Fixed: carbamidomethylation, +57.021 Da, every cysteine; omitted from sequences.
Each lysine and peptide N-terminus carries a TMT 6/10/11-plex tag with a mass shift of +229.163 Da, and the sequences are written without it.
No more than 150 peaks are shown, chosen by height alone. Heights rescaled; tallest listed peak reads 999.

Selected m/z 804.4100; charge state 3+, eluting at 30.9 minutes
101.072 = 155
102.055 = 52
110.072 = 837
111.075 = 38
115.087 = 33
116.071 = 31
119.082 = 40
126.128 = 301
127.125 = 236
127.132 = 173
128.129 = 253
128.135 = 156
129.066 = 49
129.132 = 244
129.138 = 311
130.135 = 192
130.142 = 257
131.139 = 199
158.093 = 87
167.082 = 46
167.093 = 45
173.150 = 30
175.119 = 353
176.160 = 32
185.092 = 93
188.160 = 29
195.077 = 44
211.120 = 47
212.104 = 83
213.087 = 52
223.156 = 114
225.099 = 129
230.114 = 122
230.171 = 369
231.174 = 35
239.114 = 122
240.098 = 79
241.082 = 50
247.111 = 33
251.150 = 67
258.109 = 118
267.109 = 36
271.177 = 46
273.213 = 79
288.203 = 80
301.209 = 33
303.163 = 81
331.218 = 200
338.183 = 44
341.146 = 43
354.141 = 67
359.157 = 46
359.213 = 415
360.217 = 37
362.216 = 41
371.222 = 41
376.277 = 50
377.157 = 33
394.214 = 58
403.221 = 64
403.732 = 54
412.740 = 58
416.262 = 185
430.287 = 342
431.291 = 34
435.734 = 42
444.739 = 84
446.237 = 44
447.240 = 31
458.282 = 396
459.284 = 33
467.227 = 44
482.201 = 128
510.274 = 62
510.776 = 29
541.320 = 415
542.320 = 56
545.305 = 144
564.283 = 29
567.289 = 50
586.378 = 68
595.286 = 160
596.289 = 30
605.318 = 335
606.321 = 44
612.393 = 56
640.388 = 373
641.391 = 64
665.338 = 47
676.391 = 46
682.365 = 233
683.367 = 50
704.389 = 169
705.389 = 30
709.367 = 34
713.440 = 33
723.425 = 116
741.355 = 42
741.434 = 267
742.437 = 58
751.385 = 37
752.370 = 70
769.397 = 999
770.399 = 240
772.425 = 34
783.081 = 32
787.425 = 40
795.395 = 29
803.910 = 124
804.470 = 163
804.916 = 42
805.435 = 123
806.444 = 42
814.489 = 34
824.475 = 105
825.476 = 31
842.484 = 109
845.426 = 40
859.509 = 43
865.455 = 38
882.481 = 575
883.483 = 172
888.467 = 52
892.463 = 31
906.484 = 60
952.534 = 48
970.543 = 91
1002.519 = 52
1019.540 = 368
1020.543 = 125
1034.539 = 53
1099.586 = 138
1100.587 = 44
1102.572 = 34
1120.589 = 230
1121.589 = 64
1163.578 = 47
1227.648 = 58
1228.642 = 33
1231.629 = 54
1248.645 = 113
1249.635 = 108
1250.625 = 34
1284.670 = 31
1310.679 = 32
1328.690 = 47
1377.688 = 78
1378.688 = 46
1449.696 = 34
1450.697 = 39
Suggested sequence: EVM[Oxidation]VTTQEQTHISHEQIR
ID confidence: 0.90
Molecular formula: C98[13C]4H168N29[15N]O35S | Error: -1.3 ppm | Bond coverage: 16 of 17 | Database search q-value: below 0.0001 | Source protein: Titin (Ttn, A2ASS6) | Residues: 496-513 | Neutral mass: 2410.208 Da | Order not shown by the fragments: none
Ion assignments: 101.072 = Imm-Q | 102.055 = Imm-E | 110.072 = Imm-H | 111.075 = Imm-H iso1 | 126.128 = tag reporter | 127.125 = tag reporter | 127.132 = tag reporter | 128.129 = tag reporter | 128.135 = tag reporter | 129.132 = tag reporter | 129.138 = tag reporter | 130.135 = tag reporter | 130.142 = tag reporter | 131.139 = tag reporter | 158.093 = y1-17 | 175.119 = y1 | 211.120 = internal TH-28 | 212.104 = internal TQ-18 | 223.156 = internal HI-28 | 225.099 = internal SH | 230.114 = internal TQ | 230.171 = intact tag | 231.174 = intact tag iso1 | 239.114 = internal TH | 240.098 = internal QE-18 | 247.111 = internal VM[Oxidation] | 251.150 = internal HI | 258.109 = internal QE | 267.109 = internal HE | 271.177 = y2-17 | 288.203 = y2 | 331.218 = a1 | 338.183 = internal HIS | 341.146 = internal TQE-18 | 354.141 = internal SHE | 359.157 = internal TQE | 359.213 = b1 | 360.217 = b1 iso1 | 416.262 = y3 | 430.287 = a2 | 431.291 = a2 iso1 | 458.282 = b2 | 459.284 = b2 iso1 | 467.227 = internal ISHE | 482.201 = internal SHEQ | 510.274 = y8^2 | 510.776 = y8^2 iso1 | 541.320 = b3-64 | 542.320 = b3-64 iso1 | 545.305 = y4 | 605.318 = b3 | 606.321 = b3 iso1 | 640.388 = b4-64 | 641.391 = b4-64 iso1 | 665.338 = y5-17 | 676.391 = a4 | 682.365 = y5 | 683.367 = y5 iso1 | 704.389 = b4 | 705.389 = b4 iso1 | 741.434 = b5-64 | 742.437 = b5-64 iso1 | 751.385 = y6-18 | 752.370 = y6-17 | 769.397 = y6 | 770.399 = y6 iso1 | 783.081 = prec-64^3 | 787.425 = b5-18 | 795.395 = y13-17^2 | 842.484 = b6-64 | 845.426 = y14-18^2 | 865.455 = y7-17 | 882.481 = y7 | 883.483 = y7 iso1 | 888.467 = b6-18 | 906.484 = b6 | 970.543 = b7-64 | 1002.519 = y8-17 | 1019.540 = y8 | 1020.543 = y8 iso1 | 1034.539 = b7 | 1099.586 = b8-64 | 1100.587 = b8-64 iso1 | 1102.572 = y9-18 | 1120.589 = y9 | 1121.589 = y9 iso1 | 1163.578 = b8 | 1227.648 = b9-64 | 1228.642 = b9-64 iso1 | 1231.629 = y10-17 | 1248.645 = y10 | 1328.690 = b10-64 | 1377.688 = y11 | 1378.688 = y11 iso1

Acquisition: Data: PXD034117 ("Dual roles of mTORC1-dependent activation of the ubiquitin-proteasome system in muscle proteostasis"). Species: Mus musculus. The sample: material: skeletal muscle. Protease for the digest: trypsin. Acquired on Q Exactive HF.